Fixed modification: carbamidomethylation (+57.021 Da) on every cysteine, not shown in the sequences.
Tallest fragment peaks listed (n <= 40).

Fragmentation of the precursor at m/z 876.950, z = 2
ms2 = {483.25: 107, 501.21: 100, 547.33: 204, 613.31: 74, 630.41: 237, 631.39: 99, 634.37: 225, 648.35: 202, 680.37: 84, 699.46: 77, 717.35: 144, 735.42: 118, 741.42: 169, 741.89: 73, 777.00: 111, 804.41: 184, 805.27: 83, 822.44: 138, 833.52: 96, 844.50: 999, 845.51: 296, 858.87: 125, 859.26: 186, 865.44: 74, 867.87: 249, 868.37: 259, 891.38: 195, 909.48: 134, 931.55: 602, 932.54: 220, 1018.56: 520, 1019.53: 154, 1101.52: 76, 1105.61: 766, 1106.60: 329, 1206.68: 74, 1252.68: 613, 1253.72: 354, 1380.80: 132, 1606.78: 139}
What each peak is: 547.33 [y5], 634.37 [y6], 844.50 [y8], 931.55 [y9], 1018.56 [y10], 1105.61 [y11], 1252.68 [y12], 1380.80 [y13], 741.42 [y14^2+], 777.00 [y15^2+], 833.52 [y16^2+], 501.21 [b5], 648.35 [b6], 735.42 [b7], 822.44 [b8], 909.48 [b9], 1206.68 [b12], 1606.78 [b16], 483.25 [b5-H2O], 630.41 [b6-H2O], 717.35 [b7-H2O], 804.41 [b8-H2O], 891.38 [b9-H2O], 1101.52 [b11-H2O], 867.87 [precursor-H2O^2+], 805.27 [b8-H2O 13C], 845.51 [y8 13C], 932.54 [y9 13C], 1019.53 [y10 13C], 1106.60 [y11 13C], 1253.72 [y12 13C]
Rank 1: SLATQFSSSPLSSELAK
Estimated probability: 0.99
Theoretical neutral mass: 1751.8941 Da
Matched intensity: 88%
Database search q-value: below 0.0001
From protein: Mitochondrial-processing peptidase subunit beta (AB1Y20_022992, A0AB34JEX8)
Location: 296-312
Species: Prymnesium parvum
Measured neutral mass: 1751.885 Da
Stretches of unproven order: P10-L11, S13-A16

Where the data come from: Sample from Prymnesium parvum. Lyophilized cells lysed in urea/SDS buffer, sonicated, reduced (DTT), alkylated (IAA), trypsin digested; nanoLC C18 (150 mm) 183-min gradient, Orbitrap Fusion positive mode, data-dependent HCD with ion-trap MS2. Sample conditions: strain: 12B1; material: lyophilized cell pellet; extract: tryptic peptides (urea/SDS lysate). The peptides come from proteins digested with trypsin. Acquisition: CID on Orbitrap Fusion. MS2 resolution: low (0.5 m/z tolerance).